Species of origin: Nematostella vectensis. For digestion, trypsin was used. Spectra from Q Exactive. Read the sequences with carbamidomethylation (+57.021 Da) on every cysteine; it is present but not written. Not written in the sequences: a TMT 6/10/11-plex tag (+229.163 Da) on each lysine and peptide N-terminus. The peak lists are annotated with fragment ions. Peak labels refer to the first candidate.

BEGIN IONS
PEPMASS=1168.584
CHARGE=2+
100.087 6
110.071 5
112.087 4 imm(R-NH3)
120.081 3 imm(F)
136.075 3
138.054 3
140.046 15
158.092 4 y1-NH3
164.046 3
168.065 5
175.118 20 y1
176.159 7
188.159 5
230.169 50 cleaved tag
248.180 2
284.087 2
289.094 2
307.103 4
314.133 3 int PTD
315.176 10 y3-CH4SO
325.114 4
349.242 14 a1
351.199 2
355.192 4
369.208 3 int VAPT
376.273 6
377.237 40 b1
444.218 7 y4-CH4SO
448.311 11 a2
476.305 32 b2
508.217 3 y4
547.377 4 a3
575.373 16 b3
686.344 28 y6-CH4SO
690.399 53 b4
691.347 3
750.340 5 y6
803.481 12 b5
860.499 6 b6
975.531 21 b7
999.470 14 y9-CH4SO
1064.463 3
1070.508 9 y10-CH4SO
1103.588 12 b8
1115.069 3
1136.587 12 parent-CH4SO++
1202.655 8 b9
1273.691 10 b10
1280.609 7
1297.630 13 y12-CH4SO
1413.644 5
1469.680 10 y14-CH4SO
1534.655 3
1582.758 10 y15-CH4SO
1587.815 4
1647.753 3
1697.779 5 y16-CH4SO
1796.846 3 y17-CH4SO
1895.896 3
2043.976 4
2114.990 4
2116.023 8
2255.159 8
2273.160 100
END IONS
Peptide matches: {"FVVDLGDQVAPTDIEEGM(+15.99)R": "near certain"}
PTMs: oxidation on M18 | Calculated monoisotopic mass: 2335.1569 Da | Intensity explained: 66% | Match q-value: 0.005 | Taxon: Nematostella vectensis | Stretches of unproven order: P11-D13, I14-E15, E16-M18